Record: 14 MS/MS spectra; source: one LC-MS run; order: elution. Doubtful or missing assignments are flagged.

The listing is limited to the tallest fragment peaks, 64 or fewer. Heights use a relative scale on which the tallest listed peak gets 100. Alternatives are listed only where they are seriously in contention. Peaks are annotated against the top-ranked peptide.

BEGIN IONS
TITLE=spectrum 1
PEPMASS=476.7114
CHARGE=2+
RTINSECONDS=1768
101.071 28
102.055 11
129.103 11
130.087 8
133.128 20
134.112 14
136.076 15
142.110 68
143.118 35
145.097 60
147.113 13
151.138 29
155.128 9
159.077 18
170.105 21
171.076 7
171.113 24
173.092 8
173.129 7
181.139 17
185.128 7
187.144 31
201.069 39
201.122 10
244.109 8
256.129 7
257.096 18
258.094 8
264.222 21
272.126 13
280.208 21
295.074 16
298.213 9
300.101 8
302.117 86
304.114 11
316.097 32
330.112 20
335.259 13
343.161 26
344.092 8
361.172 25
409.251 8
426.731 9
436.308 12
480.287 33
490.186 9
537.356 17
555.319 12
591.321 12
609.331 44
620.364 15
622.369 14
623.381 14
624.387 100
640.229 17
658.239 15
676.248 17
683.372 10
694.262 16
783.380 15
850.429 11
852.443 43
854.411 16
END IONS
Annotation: 102.055 -> Imm-E, 181.139 -> y1, 280.208 -> y2, 316.097 -> a2, 344.092 -> b2, 409.251 -> y3, 480.287 -> y4, 591.321 -> y5-H2O, 609.331 -> y5
Rank 1: DC[+125.0477]EAEVR[+6.0201]
How sure: 90%
Also possible: -

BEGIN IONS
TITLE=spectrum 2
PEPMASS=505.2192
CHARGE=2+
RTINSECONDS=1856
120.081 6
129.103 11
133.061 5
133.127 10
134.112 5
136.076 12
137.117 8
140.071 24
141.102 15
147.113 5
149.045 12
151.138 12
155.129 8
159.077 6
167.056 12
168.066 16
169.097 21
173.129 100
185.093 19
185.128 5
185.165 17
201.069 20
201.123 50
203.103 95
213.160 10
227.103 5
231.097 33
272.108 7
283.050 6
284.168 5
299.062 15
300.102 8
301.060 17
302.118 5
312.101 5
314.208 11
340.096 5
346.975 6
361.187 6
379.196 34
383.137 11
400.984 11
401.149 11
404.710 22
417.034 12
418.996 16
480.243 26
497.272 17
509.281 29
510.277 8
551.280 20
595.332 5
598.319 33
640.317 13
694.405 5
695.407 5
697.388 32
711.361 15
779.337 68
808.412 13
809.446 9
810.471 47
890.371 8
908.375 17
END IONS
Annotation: 133.127 -> y1-H2O, 134.112 -> y1-NH3, 151.138 -> y1, 203.103 -> a2, 231.097 -> b2, 361.187 -> y2-H2O, 379.196 -> y2, 383.137 -> int C[+125.0477]AT-H2O, 401.149 -> int C[+125.0477]AT, 480.243 -> y3, 551.280 -> y4, 779.337 -> y5, 890.371 -> y6-H2O, 908.375 -> y6
Rank 1: TEC[+125.0477]ATC[+125.0477]K[+4.0251]
How sure: 90%
Also possible: -

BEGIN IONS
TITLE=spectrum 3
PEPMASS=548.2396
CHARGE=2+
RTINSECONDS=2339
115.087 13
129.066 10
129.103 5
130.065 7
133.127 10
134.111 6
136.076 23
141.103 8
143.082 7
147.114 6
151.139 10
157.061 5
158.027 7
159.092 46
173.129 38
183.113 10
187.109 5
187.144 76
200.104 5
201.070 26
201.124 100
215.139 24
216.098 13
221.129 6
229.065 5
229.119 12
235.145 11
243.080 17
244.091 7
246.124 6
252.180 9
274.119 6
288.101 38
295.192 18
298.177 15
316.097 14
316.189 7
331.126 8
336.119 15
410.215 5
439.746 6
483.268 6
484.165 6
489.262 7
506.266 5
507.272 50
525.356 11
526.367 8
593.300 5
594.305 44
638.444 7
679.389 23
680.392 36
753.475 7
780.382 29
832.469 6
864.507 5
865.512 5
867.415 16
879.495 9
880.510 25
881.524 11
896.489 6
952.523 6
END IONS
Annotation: 133.127 -> y1-H2O, 134.111 -> y1-NH3, 151.139 -> y1, 159.092 -> Imm-W, 201.070 -> a1, 288.101 -> a2, 295.192 -> y3, 316.097 -> b2, 410.215 -> y4, 484.165 -> b3-H2O, 489.262 -> y5-H2O, 507.272 -> y5, 594.305 -> y6, 780.382 -> y7, 867.415 -> y8
Rank 1: C[+125.0477]SWSPDGSK[+4.0251]
How sure: 90%
Also possible: -

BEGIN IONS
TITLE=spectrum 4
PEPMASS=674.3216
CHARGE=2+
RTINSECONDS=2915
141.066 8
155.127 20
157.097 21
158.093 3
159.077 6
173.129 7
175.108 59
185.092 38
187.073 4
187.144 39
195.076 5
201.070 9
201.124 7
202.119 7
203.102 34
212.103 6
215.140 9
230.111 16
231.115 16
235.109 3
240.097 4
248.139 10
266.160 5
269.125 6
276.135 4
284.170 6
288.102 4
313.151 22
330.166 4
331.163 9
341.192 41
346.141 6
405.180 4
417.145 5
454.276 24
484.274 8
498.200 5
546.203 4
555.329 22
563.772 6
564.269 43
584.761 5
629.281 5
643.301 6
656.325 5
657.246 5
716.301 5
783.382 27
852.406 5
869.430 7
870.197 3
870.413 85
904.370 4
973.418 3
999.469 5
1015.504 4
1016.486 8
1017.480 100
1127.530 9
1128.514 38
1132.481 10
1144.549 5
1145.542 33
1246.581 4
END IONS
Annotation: 155.127 -> y1, 159.077 -> int GE-CO, 175.108 -> a2, 185.092 -> b2-H2O, 187.073 -> int GE, 187.144 -> int TL-CO, 203.102 -> b2, 215.140 -> int TL, 235.109 -> int FS, 248.139 -> int QF-CO, 266.160 -> y2-H2O, 276.135 -> int QF, 284.170 -> y2, 313.151 -> b3-H2O, 331.163 -> b3, 341.192 -> y3, 417.145 -> int SC[+125.0477]T, 454.276 -> y4, 555.329 -> y5, 564.269 -> y9-H2O++, 783.382 -> y6, 852.406 -> y7-H2O, 870.413 -> y7, 999.469 -> y8-H2O, 1017.480 -> y8, 1127.530 -> y9-H2O, 1128.514 -> y9-NH3, 1145.542 -> y9, 1246.581 -> y10
Rank 1: TTQFSC[+125.0477]TLGEK[+8.0142]
How sure: 90%
Also possible: -

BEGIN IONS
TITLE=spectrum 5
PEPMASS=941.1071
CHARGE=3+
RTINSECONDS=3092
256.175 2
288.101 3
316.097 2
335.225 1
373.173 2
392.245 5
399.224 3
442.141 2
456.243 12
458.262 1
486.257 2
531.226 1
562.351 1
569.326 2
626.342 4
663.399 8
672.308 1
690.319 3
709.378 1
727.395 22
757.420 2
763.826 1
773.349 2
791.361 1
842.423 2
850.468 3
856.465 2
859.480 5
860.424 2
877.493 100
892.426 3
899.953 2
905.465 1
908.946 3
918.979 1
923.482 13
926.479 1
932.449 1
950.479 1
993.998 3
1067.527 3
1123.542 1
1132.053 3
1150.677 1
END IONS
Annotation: 256.175 -> y2, 288.101 -> a2, 316.097 -> b2, 442.141 -> b4-H2O, 757.420 -> y7, 899.953 -> y18++, 950.479 -> y19++, 993.998 -> y20++, 1067.527 -> y21++, 1123.542 -> y22-NH3++, 1132.053 -> y22++, 1150.677 -> y11
Rank 1: SC[+125.0477]SGVEFSTSGSSNTDTGK[+8.0142]VTGTLETK[+8.0142]
How sure: 90%
Also possible: -

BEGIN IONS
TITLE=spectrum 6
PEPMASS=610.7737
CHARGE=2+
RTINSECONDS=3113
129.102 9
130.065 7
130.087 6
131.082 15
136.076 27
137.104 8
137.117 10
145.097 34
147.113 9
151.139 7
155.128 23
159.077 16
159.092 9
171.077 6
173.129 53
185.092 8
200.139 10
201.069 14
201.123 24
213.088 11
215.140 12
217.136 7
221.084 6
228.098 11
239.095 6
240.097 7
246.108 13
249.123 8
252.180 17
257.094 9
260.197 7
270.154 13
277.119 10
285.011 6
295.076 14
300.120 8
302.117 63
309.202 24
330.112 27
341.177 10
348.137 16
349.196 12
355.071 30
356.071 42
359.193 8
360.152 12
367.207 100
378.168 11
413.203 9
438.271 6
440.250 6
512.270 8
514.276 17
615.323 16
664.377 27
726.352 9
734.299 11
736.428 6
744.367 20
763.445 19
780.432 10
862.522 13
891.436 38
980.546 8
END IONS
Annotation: 137.117 -> y1-H2O, 155.128 -> y1, 270.154 -> y2, 302.117 -> a2, 330.112 -> b2, 349.196 -> y3-H2O, 367.207 -> y3, 378.168 -> int FET, 514.276 -> y4, 615.323 -> y5, 726.352 -> y6-H2O, 744.367 -> y6, 891.436 -> y7
Rank 1: TC[+125.0477]FETFPDK[+8.0142]
How sure: 90%
Also possible: -

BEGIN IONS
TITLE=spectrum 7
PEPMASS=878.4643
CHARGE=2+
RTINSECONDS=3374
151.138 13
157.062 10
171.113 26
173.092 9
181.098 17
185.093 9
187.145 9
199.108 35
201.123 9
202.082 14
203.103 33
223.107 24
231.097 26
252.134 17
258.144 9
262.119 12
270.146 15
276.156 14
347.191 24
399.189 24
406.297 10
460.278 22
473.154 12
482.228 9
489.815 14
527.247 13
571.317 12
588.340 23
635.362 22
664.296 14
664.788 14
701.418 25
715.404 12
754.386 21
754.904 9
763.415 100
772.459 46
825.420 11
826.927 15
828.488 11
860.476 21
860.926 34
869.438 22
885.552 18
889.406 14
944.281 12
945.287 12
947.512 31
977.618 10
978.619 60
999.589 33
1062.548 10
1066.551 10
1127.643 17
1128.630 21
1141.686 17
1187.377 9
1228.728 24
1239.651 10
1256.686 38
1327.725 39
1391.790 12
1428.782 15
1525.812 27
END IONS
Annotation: 171.113 -> int PT-CO, 173.092 -> int TA, 181.098 -> int PT-H2O, 199.108 -> int PT, 203.103 -> a2, 231.097 -> b2, 252.134 -> int PTA-H2O, 258.144 -> y2-H2O, 270.146 -> int PTA, 276.156 -> y2, 347.191 -> y3, 399.189 -> int EPTA, 460.278 -> y4, 482.228 -> b5-H2O, 527.247 -> int PTAQQ[Deamidated], 571.317 -> y5-NH3, 588.340 -> y5, 701.418 -> y6, 754.904 -> y14-NH3++, 763.415 -> y14++, 772.459 -> y7, 885.552 -> y8, 999.589 -> y9, 1128.630 -> y10, 1239.651 -> y11-NH3, 1256.686 -> y11, 1327.725 -> y12, 1428.782 -> y13, 1525.812 -> y14
Rank 1: TEPTAQQ[Deamidated]NLALQLAEK
How sure: 70%
Also possible: TEPTAQ[Deamidated]QNLALQLAEK [30%]

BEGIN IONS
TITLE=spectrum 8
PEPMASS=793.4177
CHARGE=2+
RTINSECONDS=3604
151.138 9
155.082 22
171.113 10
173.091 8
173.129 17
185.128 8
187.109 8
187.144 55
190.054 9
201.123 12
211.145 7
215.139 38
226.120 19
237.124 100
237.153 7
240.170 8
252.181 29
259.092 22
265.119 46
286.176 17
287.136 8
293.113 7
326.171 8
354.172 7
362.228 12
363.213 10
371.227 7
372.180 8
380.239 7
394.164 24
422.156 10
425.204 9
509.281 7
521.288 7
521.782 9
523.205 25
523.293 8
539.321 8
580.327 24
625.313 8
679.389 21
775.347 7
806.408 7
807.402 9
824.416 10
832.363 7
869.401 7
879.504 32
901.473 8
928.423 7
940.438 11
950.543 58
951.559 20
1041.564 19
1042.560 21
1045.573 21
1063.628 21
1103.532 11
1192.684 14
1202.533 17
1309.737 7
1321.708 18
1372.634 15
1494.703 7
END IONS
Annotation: 171.113 -> int VA, 173.129 -> int SL-CO, 185.128 -> int IA, 201.123 -> int SL, 226.120 -> int QP, 237.124 -> a2, 252.181 -> y2, 259.092 -> int EE, 265.119 -> b2, 293.113 -> int YE, 362.228 -> y3-H2O, 363.213 -> y3-NH3, 371.227 -> int ASLV, 372.180 -> int EEI, 380.239 -> y3, 394.164 -> b3, 422.156 -> int YEE, 509.281 -> y4, 523.205 -> b4, 580.327 -> y5, 679.389 -> y6, 879.504 -> y8, 950.543 -> y9, 1063.628 -> y10, 1192.684 -> y11, 1321.708 -> y12
Rank 1: TYEEIASLVAEQPK[Label:13C(6)15N(2)]
How sure: 99%
Also possible: -

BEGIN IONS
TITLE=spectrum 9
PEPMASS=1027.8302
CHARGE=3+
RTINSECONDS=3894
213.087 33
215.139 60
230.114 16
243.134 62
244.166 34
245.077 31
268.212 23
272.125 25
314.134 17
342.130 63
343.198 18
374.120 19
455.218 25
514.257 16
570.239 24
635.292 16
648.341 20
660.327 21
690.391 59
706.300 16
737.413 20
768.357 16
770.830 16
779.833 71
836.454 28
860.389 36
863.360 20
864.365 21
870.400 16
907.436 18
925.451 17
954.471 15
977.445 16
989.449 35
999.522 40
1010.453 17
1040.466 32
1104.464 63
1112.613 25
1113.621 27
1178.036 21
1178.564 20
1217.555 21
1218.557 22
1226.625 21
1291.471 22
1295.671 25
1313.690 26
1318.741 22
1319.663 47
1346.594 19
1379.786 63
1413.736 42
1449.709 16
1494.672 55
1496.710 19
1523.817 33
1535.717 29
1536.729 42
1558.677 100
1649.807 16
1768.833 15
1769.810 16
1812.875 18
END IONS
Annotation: 215.139 -> b2, 268.212 -> y2, 342.130 -> int PDE, 343.198 -> b3, 455.218 -> int LPDE, 570.239 -> int PDEID, 648.341 -> b11-H2O++, 690.391 -> b6-NH3, 770.830 -> y13-H2O++, 779.833 -> y13++, 836.454 -> b7, 860.389 -> y7, 989.449 -> y8, 999.522 -> b8, 1040.466 -> y9-CH4SO, 1104.464 -> y9, 1112.613 -> b9, 1113.621 -> b9 isotope, 1217.555 -> y10, 1218.557 -> y10 isotope, 1295.671 -> b11-H2O, 1313.690 -> b11, 1346.594 -> y11, 1494.672 -> y13-CH4SO, 1523.817 -> b13, 1558.677 -> y13, 1768.833 -> y15
Rank 1: TLQK[Label:13C(6)15N(2)]LDEYLNSPLPDEIDENSM[Oxidation]EDIK[Label:13C(6)15N(2)]
How sure: 99%
Also possible: -

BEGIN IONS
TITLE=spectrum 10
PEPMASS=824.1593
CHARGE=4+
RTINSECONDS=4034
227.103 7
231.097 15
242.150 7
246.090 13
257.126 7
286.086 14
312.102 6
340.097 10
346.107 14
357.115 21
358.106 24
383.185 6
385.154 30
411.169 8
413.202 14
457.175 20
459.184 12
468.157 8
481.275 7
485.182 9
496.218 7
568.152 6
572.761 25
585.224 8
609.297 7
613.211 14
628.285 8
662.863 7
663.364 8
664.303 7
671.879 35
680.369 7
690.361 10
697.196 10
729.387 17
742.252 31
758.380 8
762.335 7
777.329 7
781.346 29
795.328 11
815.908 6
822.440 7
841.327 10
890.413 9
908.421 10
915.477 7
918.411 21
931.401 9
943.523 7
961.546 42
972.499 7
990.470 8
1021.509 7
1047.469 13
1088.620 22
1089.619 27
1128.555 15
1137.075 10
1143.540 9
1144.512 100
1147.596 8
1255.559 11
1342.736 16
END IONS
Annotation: 231.097 -> b2, 481.275 -> y8++, 662.863 -> y12-H2O++, 663.364 -> y12-NH3++, 664.303 -> b6, 671.879 -> y12++, 680.369 -> y5, 729.387 -> y13++, 758.380 -> y21+++, 777.329 -> b7-H2O, 795.328 -> b7, 822.440 -> y15++, 890.413 -> b8-H2O, 908.421 -> b8, 915.477 -> y17++, 943.523 -> y8-H2O, 961.546 -> y8, 972.499 -> y18++, 1021.509 -> b9, 1089.619 -> y9, 1128.555 -> y21-NH3++, 1137.075 -> y21++, 1342.736 -> y12
Rank 1: TEFTQGMILPTMNGESVDPVGQPALK[Label:13C(6)15N(2)]TEER[Label:13C(6)15N(4)]
How sure: 90%
Also possible: -

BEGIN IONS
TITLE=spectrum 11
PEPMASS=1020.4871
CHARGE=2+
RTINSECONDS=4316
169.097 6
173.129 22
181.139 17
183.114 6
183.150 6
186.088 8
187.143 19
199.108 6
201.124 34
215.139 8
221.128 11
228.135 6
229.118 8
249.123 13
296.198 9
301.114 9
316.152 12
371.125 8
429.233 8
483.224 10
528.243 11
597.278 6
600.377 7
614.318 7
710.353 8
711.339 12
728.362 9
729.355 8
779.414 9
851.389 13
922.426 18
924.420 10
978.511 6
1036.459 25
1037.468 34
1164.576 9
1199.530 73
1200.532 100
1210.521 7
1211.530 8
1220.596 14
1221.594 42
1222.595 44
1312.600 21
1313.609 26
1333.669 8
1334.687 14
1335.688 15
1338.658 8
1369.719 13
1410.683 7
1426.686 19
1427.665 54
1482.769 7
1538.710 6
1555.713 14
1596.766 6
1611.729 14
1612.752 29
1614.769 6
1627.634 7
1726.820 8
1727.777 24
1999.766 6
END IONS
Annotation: 173.129 -> a2, 181.139 -> y1, 183.114 -> b2-H2O, 201.124 -> b2, 296.198 -> b3-H2O, 301.114 -> int DGQ, 316.152 -> int SLD, 429.233 -> b4, 597.278 -> b6-NH3, 614.318 -> b6, 710.353 -> b7-H2O, 711.339 -> b7-NH3, 728.362 -> b7, 851.389 -> y5, 922.426 -> y6, 1036.459 -> y7, 1199.530 -> y8, 1200.532 -> y8 isotope, 1312.600 -> y9, 1313.609 -> y9 isotope, 1611.729 -> y12
Rank 1: LSLDGQNIYNAC[+125.0477]C[+125.0477]TLR[+6.0201]
How sure: 90%
Also possible: -

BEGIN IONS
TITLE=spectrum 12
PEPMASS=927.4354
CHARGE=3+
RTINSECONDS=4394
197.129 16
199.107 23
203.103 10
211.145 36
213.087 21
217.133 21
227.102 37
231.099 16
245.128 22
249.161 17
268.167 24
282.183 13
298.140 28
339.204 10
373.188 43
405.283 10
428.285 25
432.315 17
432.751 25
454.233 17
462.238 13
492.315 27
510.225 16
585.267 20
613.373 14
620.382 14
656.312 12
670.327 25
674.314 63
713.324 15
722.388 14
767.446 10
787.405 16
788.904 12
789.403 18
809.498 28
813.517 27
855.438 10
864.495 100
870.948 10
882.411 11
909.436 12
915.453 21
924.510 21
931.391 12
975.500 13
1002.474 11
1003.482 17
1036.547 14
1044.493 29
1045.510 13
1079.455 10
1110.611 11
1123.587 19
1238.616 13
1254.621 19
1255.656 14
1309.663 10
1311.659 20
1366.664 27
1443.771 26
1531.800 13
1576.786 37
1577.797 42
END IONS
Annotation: 249.161 -> a2, 462.238 -> y3, 656.312 -> y5-H2O, 674.314 -> y5, 787.405 -> y6, 915.453 -> y7, 1044.493 -> y8, 1079.455 -> b8, 1254.621 -> y10, 1311.659 -> y11
Rank 1: YIYDQC[+125.0477]PAVAGYGPIEQLPDYNR[+10.0083]
How sure: 90%
Also possible: -

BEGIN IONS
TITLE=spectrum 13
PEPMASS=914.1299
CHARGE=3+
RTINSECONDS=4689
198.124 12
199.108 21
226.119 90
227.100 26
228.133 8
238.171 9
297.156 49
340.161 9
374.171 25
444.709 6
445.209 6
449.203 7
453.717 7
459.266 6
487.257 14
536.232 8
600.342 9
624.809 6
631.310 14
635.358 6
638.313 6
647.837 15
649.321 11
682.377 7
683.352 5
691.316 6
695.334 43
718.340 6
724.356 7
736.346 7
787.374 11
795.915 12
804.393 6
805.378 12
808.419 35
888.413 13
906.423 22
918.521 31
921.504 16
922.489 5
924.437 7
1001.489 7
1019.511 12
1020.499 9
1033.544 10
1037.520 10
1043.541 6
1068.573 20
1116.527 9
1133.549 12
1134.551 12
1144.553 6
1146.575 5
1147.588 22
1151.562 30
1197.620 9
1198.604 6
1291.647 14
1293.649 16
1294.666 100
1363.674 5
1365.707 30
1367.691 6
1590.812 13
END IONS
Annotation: 199.108 -> b2, 297.156 -> int PQA, 340.161 -> int NPQ, 374.171 -> int PEF, 445.209 -> int APEF, 449.203 -> b4, 487.257 -> int PEFI, 536.232 -> b5, 600.342 -> int PEFIL, 631.310 -> b6-H2O, 649.321 -> b6, 691.316 -> y6, 718.340 -> b7-H2O, 736.346 -> b7, 787.374 -> y7-NH3, 804.393 -> y7, 805.378 -> b8-H2O, 906.423 -> b9-H2O, 924.437 -> b9, 1001.489 -> y18++, 1019.511 -> b10-H2O, 1037.520 -> b10, 1133.549 -> b11-H2O, 1134.551 -> b11-NH3, 1151.562 -> b11
Rank 1: TPSYSISSTLNPQAPEFILGC[+125.0477]TASK with an M+3 precursor
How sure: 90%
Also possible: -

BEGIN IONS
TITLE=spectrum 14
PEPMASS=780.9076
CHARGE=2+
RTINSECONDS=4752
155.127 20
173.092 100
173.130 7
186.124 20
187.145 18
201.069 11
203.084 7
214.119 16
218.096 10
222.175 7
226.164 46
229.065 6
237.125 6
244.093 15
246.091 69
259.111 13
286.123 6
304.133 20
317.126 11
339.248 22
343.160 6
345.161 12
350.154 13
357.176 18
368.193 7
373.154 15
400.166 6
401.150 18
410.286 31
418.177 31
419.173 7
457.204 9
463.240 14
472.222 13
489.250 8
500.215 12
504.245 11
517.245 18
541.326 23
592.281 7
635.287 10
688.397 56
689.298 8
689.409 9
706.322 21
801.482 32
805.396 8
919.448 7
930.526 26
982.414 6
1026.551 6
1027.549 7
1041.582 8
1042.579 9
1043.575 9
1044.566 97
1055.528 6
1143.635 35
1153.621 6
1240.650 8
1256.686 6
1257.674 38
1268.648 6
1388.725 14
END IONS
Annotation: 155.127 -> y1, 173.092 -> b2, 186.124 -> int NV-CO, 203.084 -> int AM, 214.119 -> int NV, 218.096 -> int MN-CO, 226.164 -> y2, 244.093 -> int NE, 246.091 -> int MN, 286.123 -> b3-H2O, 304.133 -> b3, 317.126 -> int AMN, 339.248 -> y3, 343.160 -> int VNE, 345.161 -> int MNV, 350.154 -> int FMA, 357.176 -> int NEI, 400.166 -> b4-H2O, 401.150 -> b4-NH3, 410.286 -> y4, 418.177 -> b4, 457.204 -> int NVNE, 463.240 -> int IFMA, 489.250 -> a5, 500.215 -> b5-NH3, 504.245 -> int NEIF, 517.245 -> b5, 541.326 -> y5, 688.397 -> y6, 801.482 -> y7, 930.526 -> y8, 1026.551 -> y9-H2O, 1027.549 -> y9-NH3, 1044.566 -> y9, 1143.635 -> y10, 1240.650 -> y11-NH3, 1257.674 -> y11, 1388.725 -> y12
Rank 1: TAMNVNEIFMAIAK[Label:13C(6)15N(2)]
How sure: 99%
Also possible: -

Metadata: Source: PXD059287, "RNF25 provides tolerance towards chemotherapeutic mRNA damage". The material is from Homo sapiens. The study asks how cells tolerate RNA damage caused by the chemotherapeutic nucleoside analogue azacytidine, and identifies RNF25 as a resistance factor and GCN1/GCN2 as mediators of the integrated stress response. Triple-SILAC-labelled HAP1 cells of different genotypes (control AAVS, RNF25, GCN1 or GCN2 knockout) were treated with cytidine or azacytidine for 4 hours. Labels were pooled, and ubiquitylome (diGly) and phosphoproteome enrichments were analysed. Recorded for this sample: strain: HAP1; material: cells; dose: 5 µM; time: 4 hours; extract: diGly (ubiquitin remnant) peptide enrichment. The digesting enzyme was trypsin. These are HCD spectra acquired on Q Exactive Plus.